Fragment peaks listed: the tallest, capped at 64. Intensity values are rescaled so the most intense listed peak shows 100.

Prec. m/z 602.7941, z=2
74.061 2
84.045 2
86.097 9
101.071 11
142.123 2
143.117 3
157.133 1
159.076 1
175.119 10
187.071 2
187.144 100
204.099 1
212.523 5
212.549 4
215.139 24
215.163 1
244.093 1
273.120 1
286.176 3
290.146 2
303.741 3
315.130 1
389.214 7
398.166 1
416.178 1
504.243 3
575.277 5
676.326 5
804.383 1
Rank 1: TIADQTADVDR [confident, 99%]
Mods: none | Calculated monoisotopic mass: 1203.5731 Da | Precursor mass error: +0.4 ppm | Intensity explained: 90% | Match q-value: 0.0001 | Order not fixed by the main ion series: T1-I2
Assignments: 74.06 is a1 | 84.05 is immonium Q-NH3 | 86.10 is immonium L/I | 101.07 is immonium Q | 159.08 is int. AD-CO | 175.12 is y1 | 187.07 is int. AD | 187.14 is a2 | 215.14 is b2 | 244.09 is int. DQ | 273.12 is y2-NH3 | 286.18 is b3 | 290.15 is y2 | 315.13 is int. ADQ | 389.21 is y3 | 416.18 is int. ADQT | 504.24 is y4 | 575.28 is y5 | 676.33 is y6 | 804.38 is y7

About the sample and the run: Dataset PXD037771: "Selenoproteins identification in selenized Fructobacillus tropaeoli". Taxonomy: Fructobacillus tropaeoli. Digested with trypsin. Peptides were fragmented with HCD and the spectra were recorded on Q Exactive HF.